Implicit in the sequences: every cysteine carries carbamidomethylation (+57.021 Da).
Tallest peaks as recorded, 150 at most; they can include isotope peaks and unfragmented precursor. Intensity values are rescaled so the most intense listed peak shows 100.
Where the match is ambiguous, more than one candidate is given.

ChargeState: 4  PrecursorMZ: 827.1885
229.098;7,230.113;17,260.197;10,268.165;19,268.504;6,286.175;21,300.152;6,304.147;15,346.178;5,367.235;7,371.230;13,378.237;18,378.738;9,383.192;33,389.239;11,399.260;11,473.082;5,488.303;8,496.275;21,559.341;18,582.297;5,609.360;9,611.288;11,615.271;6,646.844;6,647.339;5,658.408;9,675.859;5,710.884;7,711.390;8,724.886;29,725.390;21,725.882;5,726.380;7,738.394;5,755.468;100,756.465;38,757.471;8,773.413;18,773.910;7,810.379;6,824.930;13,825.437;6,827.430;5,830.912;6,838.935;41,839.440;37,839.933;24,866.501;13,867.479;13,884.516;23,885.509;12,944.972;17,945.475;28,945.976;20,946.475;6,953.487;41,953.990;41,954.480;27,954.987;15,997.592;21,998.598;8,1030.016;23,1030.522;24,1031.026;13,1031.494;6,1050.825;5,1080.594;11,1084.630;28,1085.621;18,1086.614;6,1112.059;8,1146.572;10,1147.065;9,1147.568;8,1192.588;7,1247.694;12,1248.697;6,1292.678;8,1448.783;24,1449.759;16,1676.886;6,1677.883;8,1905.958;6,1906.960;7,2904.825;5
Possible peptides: {"SVVLMSHLGRPDGVPMPDK(ac)YSLEPVAVELK": "99%"}
Mods: acetylation on K19; Chemical formula: C148H241N37O44S2; Calculated monoisotopic mass: 3304.7200 Da; Precursor error: +1.5 ppm; Share of listed intensity explained: 69%; Cleavages seen: 19 of 29; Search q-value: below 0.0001; From protein: Phosphoglycerate kinase 1 (PGK1, P00558); Residues: 57-86; Species: Homo sapiens; Precursor neutral mass: 3304.725 Da; Order not shown by the fragments: S1-V3, M5-L8, G9-R10, P11-D12, G13-V14, P17-D18, L29-K30
Marked peaks:
m/z 260.197: y2
m/z 268.165: b3-H2O
m/z 286.175: b3
m/z 367.235: internal-PVAV
m/z 371.230: y3-H2O
m/z 378.237: y7^2
m/z 378.738: y7^2 13C
m/z 383.192: internal-PDK(ac)
m/z 389.239: y3
m/z 399.260: b4
m/z 488.303: y4
m/z 496.275: internal-PVAVE
m/z 559.341: y5
m/z 609.360: internal-PVAVEL
m/z 611.288: internal-PMPDK(ac)
m/z 646.844: b12^2
m/z 647.339: b12^2 13C
m/z 658.408: y6
m/z 724.886: b14^2
m/z 725.390: b14^2 13C
m/z 755.468: y7
m/z 756.465: y7 13C
m/z 757.471: y7 13C2
m/z 773.413: b15^2
m/z 773.910: b15^2 13C
m/z 838.935: b16^2
m/z 839.440: b16^2 13C
m/z 866.501: y8-H2O
m/z 867.479: b8
m/z 884.516: y8
m/z 944.972: b18^2
m/z 945.475: b18^2 13C
m/z 945.976: b18^2 13C2
m/z 946.475: b18^2 13C3
m/z 997.592: y9
m/z 998.598: y9 13C
m/z 1030.016: b19^2
m/z 1030.522: b19^2 13C
m/z 1031.026: b19^2 13C2
m/z 1080.594: b10
m/z 1084.630: y10
m/z 1146.572: b21-NH3^2
m/z 1147.065: b21-NH3^2 13C
m/z 1147.568: b21-NH3^2 13C2
m/z 1247.694: y11
m/z 1248.697: y11 13C
m/z 1292.678: b12
m/z 1448.783: b14
m/z 1676.886: b16
m/z 1677.883: b16 13C

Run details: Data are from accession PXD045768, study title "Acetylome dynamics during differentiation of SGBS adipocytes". Organism of origin: Homo sapiens. Experimental condition: strain: SGBS; material: differentiating adipocytes (cells); treatment: adipogenic differentiation; extract: acetyl-lysine immunoaffinity enriched peptides. Proteins were digested with trypsin. Instrument | Q Exactive HF.